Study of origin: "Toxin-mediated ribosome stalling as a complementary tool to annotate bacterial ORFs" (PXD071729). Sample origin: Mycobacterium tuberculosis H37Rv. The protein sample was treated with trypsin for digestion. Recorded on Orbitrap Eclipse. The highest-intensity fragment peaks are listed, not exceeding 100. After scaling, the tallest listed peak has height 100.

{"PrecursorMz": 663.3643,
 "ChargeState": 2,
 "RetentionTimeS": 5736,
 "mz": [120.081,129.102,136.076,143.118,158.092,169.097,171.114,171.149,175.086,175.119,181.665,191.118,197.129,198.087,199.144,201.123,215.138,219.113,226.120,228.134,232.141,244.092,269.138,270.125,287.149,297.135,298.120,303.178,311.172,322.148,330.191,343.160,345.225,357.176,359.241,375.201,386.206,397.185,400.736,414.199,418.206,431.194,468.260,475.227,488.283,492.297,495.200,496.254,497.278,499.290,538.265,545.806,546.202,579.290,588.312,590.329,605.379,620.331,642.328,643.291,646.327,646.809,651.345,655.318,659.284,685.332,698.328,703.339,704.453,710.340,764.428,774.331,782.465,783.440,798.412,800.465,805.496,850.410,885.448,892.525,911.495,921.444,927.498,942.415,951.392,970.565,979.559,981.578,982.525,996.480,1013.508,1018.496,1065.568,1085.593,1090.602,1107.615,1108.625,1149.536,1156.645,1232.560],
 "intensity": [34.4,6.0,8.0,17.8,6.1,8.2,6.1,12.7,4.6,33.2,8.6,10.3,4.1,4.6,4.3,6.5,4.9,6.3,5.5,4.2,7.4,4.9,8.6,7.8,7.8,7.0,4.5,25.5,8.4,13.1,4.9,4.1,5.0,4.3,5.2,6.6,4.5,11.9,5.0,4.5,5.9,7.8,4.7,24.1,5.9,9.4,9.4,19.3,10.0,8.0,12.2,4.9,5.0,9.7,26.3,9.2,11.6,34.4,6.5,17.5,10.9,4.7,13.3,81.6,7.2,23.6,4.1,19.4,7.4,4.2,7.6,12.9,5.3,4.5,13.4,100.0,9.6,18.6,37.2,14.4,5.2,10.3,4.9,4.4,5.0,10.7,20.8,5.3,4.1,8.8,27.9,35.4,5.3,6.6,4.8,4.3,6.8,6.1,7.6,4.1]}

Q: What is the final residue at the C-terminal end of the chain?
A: Arginine [R].

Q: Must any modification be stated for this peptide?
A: No, there is none to report.

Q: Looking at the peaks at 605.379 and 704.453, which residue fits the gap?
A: The residue mass of valine (V) is 99.068, which matches the gap of 99.074.

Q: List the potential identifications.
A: FAQSSTVLFLGR
Posterior probability: 99%

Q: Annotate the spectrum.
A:
| m/z | ion |
|---|---|
| 120.081 | imm. F |
| 158.092 | y1-NH3 |
| 175.119 | y1 |
| 191.118 | a2 |
| 219.113 | b2 |
| 232.141 | y2 |
| 345.225 | y3 |
| 492.297 | y4 |
| 545.806 | y10-NH3++ |
| 605.379 | y5 |
| 703.339 | b7-H2O |
| 704.453 | y6 |
| 805.496 | y7 |
| 892.525 | y8 |
| 979.559 | y9 |
| 1090.602 | y10-NH3 |
| 1107.615 | y10 |